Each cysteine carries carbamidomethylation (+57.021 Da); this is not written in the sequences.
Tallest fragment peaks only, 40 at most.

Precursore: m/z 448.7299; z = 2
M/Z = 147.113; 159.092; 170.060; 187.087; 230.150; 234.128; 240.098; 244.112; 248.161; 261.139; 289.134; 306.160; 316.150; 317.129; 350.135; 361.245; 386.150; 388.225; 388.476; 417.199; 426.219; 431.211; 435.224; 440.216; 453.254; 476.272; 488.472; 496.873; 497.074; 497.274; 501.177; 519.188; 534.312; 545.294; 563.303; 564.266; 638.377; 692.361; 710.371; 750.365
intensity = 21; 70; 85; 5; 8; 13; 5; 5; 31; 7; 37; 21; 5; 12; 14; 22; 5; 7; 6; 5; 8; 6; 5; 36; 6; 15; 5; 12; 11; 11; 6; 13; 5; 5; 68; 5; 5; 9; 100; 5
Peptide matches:
1) WFSDLTK: 50%
2) WFSDITK: 50%
Precursor neutral mass: 895.445 Da
Assignments for the first candidate: 147.113 is y1+, 159.092 is imm. W, 230.150 is y2-H2O+, 248.161 is y2+, 306.160 is a2+, 316.150 is internal-SDL, 350.135 is internal-FSD, 361.245 is y3+, 417.199 is internal-SDLT, 440.216 is p-NH3++, 476.272 is y4+, 545.294 is y5-H2O+, 563.303 is y5+, 692.361 is y6-H2O+, 710.371 is y6+

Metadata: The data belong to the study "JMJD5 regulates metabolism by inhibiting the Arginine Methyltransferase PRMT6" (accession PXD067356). Organisms in this study: Homo sapiens and Mus musculus. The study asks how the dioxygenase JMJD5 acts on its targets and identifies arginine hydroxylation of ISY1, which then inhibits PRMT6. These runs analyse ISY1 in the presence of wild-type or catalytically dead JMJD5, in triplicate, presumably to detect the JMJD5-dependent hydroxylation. Conditions of this sample: genotype: JMJD5 wild type. Protein cleavage by trypsin. The mass spectrometer used was Orbitrap Fusion Lumos, with HCD as the fragmentation method.